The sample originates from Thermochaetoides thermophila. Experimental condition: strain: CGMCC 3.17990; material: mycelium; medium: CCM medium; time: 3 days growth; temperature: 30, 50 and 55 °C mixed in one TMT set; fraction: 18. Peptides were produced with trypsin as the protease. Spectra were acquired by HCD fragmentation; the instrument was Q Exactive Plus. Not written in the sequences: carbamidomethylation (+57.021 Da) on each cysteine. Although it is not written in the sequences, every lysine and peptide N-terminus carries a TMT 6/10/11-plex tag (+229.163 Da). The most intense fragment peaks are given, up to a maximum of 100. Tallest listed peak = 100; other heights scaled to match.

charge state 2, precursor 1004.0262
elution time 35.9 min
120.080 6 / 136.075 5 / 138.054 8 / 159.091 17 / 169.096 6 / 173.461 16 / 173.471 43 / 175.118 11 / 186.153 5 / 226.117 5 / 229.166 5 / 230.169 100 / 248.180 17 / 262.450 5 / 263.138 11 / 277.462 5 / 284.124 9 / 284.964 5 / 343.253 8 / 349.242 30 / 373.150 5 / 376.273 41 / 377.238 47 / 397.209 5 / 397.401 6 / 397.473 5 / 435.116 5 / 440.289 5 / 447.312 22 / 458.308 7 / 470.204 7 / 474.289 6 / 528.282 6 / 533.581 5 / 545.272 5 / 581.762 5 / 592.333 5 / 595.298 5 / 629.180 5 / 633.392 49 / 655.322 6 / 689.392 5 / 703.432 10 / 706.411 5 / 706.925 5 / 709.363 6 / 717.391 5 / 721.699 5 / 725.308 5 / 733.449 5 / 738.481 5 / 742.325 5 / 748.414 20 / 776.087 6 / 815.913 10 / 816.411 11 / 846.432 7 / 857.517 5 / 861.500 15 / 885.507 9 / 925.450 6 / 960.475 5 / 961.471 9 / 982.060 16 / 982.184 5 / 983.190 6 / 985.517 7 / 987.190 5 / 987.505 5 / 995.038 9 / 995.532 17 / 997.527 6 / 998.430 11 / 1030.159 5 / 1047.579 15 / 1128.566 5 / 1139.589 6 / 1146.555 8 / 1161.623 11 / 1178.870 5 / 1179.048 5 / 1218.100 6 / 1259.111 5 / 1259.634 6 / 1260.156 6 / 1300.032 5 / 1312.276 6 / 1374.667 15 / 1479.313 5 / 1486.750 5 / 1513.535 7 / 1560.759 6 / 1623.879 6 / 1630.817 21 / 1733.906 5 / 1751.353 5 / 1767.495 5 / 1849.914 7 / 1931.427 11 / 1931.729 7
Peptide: FPGWENWIDWAK
ID confidence: 0.99
Modified residues: only the fixed ones | Matched intensity: 47% | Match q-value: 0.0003 | Source protein: Uncharacterized protein (CTHT_0004290, G0RZV0) | Taxon: Chaetomium thermophilum
Fragment ions: 376.273 (y1), 447.312 (y2), 633.392 (y3), 748.414 (y4), 861.500 (y5), 1047.579 (y6), 1161.623 (y7), 1630.817 (y11), 815.913 (y11^2+), 377.238 (b1), 474.289 (b2), 717.391 (b4), 846.432 (b5), 960.475 (b6), 1146.555 (b7), 1259.634 (b8), 1374.667 (b9), 349.242 (a1), 689.392 (a4), 373.150 (internal GWE), 470.204 (internal PGWE), 120.080 (F immonium), 159.091 (W immonium), 230.169 (tag ion), 816.411 (y11^2+ isotope)